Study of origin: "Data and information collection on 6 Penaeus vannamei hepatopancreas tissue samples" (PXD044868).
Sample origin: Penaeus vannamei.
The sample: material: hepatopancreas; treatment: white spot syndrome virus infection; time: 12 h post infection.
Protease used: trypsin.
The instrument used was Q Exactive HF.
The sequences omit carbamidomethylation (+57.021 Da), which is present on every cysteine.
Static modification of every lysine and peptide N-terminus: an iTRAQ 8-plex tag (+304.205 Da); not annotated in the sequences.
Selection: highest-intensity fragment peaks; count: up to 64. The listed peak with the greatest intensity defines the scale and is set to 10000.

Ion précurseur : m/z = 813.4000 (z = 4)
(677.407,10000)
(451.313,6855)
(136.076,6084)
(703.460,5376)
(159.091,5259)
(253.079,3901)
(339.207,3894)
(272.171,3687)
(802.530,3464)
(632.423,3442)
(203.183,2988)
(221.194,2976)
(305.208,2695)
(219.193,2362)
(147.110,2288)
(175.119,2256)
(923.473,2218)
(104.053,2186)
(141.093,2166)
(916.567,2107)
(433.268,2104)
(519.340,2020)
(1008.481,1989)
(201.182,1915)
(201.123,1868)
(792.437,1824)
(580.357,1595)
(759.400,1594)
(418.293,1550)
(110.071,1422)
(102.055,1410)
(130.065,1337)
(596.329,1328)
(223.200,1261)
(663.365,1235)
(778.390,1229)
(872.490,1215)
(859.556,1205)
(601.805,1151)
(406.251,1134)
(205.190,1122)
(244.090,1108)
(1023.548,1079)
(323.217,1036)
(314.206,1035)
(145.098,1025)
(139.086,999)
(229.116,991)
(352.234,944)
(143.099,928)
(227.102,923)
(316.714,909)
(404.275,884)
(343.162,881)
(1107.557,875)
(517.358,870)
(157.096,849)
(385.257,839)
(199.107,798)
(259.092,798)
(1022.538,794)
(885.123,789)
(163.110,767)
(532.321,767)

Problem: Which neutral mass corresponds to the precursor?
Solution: Subtract 1.00728 from the m/z and multiply the result by 4: 3249.571 Da.

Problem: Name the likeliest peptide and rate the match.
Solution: TILAVGGWNEGSEDYSNMVMDPEK
Confidence: very strong
Runners-up: none in contention

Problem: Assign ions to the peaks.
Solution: 102.055 = E immonium; 104.053 = M immonium; 136.076 = Y immonium; 157.096 = int VG; 159.091 = W immonium; 199.107 = int PE-CO; 227.102 = int PE; 244.090 = int NE; 305.208 = tag ion; 339.207 = y3^2; 406.251 = b1; 451.313 = y1; 519.340 = b2; 580.357 = y2; 632.423 = b3; 677.407 = y3; 703.460 = b4; 792.437 = y4; 802.530 = b5; 859.556 = b6; 916.567 = b7; 923.473 = y5; 1022.538 = y6

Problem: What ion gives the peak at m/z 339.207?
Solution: The peak at m/z 339.207 is y3^2: the last 3 residues (PEK), charge 2+.